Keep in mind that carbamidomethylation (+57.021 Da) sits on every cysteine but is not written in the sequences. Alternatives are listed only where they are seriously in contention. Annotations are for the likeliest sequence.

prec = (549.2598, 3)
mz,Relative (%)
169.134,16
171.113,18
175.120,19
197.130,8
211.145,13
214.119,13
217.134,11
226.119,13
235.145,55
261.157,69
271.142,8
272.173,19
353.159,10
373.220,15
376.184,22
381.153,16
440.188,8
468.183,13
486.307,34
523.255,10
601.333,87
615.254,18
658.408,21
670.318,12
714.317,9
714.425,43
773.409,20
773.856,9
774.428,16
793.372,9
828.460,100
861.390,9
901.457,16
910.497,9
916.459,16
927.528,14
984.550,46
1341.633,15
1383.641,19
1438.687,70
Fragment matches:
261.157,y2
376.184,y3
523.255,y4
670.318,y5
916.459,y7
1383.641,y11
773.856,y12²⁺
235.145,a2
381.153,DQH internal
468.183,SDQH internal
Plausible peptides:
  VYSDQHFVFFN(deam)NK - 95%
Mods: deamidation on N11
Chemical formula: C78H104N18O22
Monoisotopic mass: 1644.7573 Da
Bonds covered: 7 of 12
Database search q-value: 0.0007
Neutral mass: 1644.758 Da

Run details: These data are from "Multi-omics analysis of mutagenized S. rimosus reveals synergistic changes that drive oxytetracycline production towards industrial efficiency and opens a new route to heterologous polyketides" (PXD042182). Sample origin: Streptomyces rimosus subsp. rimosus. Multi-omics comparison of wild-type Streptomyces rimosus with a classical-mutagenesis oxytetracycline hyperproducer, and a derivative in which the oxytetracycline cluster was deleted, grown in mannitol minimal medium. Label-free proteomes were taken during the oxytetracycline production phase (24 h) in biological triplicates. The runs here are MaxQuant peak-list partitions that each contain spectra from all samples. Experimental condition: material: cells. Digested with trypsin. Tandem mass spectra were obtained on Q Exactive HF. The peak lists were processed by MaxQuant, which moves fragments of known charge to their 1+ m/z.